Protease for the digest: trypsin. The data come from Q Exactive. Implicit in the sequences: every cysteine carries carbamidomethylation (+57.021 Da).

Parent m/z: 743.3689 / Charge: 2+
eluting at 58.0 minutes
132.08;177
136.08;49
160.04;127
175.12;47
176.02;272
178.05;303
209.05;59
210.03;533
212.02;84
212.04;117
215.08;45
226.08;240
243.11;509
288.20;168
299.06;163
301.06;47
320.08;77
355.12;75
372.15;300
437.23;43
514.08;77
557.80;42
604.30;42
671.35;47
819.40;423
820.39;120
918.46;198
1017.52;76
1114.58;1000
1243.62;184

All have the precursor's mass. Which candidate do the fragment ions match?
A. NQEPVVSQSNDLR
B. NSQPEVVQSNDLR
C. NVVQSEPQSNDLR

A fits best.

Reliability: 0.99
Peak labels: y_1 175.12; y_2 288.20; y_5 604.30; y_7 819.40; y_8 918.46; y_9 1017.52; y_10 1114.58; y_10²⁺ 557.80; y_11 1243.62; b_2 243.11; b_3 372.15; b_2-NH3 226.08; b_3-NH3 355.12